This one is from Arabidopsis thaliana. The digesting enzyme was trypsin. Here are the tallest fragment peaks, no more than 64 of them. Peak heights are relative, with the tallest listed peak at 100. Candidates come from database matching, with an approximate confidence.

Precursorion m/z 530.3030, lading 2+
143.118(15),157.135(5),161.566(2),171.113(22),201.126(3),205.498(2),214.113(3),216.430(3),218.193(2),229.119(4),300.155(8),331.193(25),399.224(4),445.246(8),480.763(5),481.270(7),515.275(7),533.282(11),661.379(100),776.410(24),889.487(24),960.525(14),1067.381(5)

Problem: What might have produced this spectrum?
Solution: VALDPNFRK, 0.99

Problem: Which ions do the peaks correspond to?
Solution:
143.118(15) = a2,157.135(5) = ?,161.566(2) = ?,171.113(22) = b2,201.126(3) = internal LD-CO,205.498(2) = ?,214.113(3) = ?,216.430(3) = ?,218.193(2) = ?,229.119(4) = internal LD,300.155(8) = internal ALD,331.193(25) = y5^2,399.224(4) = b4,445.246(8) = y7^2,480.763(5) = y8^2,481.270(7) = ?,515.275(7) = internal PNFR,533.282(11) = ?,661.379(100) = y5,776.410(24) = y6,889.487(24) = y7,960.525(14) = y8,1067.381(5) = ?

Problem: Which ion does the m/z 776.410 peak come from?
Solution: Peak m/z 776.410 -> y6: the last 6 residues (DPNFRK), charge 1+.

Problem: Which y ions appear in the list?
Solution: y5, y6, y7 and y8.

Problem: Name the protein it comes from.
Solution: Probable alpha,alpha-trehalose-phosphate synthase [UDP-forming] 7 (TPS7, Q9LMI0), residues 562 to 570.